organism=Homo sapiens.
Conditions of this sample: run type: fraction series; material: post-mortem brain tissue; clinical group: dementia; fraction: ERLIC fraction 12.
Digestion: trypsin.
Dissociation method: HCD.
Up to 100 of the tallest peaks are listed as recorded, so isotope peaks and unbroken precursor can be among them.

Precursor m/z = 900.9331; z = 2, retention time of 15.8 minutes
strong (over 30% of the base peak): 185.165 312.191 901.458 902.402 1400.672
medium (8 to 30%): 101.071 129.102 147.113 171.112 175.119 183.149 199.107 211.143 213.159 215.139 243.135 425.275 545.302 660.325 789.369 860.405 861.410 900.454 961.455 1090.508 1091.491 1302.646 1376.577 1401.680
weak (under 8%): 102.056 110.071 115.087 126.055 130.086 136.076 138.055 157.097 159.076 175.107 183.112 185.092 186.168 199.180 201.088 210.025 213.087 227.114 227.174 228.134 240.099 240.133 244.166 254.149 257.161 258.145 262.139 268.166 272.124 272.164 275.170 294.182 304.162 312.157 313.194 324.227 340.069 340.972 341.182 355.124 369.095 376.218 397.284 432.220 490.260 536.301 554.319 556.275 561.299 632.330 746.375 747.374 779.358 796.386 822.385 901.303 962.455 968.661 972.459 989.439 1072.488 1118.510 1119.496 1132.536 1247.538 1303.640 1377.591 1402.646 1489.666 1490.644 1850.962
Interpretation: TPIIEEEQ(+0.98)NNAANTQK (confidence 0.90); else TPIIEEEQN(+0.98)NAANTQK (confidence 0.10)
Positional isomers that this scan does not fully resolve.
Modifications: deamidation on Q8 | Elemental formula: C74H121N21O31 | Calculated mass: 1799.8537 Da | Protein: Oxidation resistance protein 1 (OXR1, Q8N573)
Assigned peaks, assuming the first:
  147.11 y1
  275.17 y2
  376.22 y3
  490.26 y4
  561.30 y5
  632.33 y6
  746.38 y7
  1118.51 y10
  1247.54 y11
  1376.58 y12
  1489.67 y13
  199.11 b2
  312.19 b3
  425.28 b4
  554.32 b5
  129.10 y1-H2O
  130.09 y1-NH3
  257.16 y2-H2O
  258.15 y2-NH3
  294.18 b3-H2O
  536.30 b5-H2O
  171.11 a2
  324.23 int PII
  101.07 imm. Q
  102.06 imm. E
  313.19 b3 isotope
  747.37 y7 isotope
  1377.59 y12 isotope